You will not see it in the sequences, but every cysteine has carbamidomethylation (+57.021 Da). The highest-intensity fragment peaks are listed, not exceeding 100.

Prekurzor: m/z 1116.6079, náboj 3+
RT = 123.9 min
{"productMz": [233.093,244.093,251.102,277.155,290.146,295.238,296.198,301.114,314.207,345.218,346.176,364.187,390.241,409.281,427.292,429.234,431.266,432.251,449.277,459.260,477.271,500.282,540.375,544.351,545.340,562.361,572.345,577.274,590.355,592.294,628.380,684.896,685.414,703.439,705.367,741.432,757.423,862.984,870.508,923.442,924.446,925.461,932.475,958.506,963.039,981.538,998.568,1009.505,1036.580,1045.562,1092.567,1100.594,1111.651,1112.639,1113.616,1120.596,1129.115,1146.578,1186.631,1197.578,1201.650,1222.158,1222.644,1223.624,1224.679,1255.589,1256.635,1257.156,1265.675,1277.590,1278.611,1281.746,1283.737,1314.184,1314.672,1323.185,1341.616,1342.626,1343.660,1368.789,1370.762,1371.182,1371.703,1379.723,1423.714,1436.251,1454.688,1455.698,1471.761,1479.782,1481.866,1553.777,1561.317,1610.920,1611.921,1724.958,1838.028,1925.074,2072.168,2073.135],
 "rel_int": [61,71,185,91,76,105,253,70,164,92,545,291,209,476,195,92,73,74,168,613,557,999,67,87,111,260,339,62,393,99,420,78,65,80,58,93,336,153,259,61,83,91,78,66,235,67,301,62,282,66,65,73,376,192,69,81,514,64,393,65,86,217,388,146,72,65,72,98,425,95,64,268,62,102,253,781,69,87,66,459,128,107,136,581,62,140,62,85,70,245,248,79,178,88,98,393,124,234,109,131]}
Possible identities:
* ILYSLIDSADGQFSINELSGIIQLEKPLDR: 99%
Chemical formula: C150H243N37O49
Share of listed intensity explained: 76%
Backbone bonds with an ion: 25 of 29
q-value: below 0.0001
From protein: Protocadherin Fat 1 (FAT1, Q14517)
Position in protein: 3160-3189
Organism: Homo sapiens
Precursor neutral mass: 3346.802 Da
Stretches of unproven order: G20-I21, P27-L28, D29-R30
Annotated peaks:
y2	290.146
y4	500.282
y5	628.380
y6	757.423
y7	870.508
y8	998.568
y9	1111.651
y11	1281.746
y12	1368.789
y12^2	684.896
y13	1481.866
y13^2	741.432
y14	1610.920
y15	1724.958
y15^2	862.984
y16	1838.028
y17	1925.074
y17^2	963.039
y18	2072.168
y18^2	1036.580
y19^2	1100.594
y20^2	1129.115
y21^2	1186.631
y22^2	1222.158
y23^2	1265.675
y24^2	1323.185
y25^2	1379.723
y26^2	1436.251
y27^2	1479.782
y28^2	1561.317
b3	390.241
b4	477.271
b5	590.355
b6	703.439
b13	1423.714
y8-NH3	981.538
y20-NH3^2	1120.596
y23-NH3^2	1257.156
y24-H2O^2	1314.184
y24-NH3^2	1314.672
b4-H2O	459.260
b5-H2O	572.345
a4	449.277
a5	562.361
int(YS-H2O)	233.093
int(NE)	244.093
int(YS)	251.102
int(LY)	277.155
int(SLI-H2O)	296.198
int(DGQ)	301.114
int(SLI)	314.207
int(LYS-H2O)	346.176
int(LYS)	364.187
int(SLID)	429.234
y14 M+1	1611.921

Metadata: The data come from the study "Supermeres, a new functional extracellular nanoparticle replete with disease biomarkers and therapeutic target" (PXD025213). Organism of origin: Homo sapiens. Protease used: trypsin. Instrument: Q Exactive Plus (fragmentation by HCD).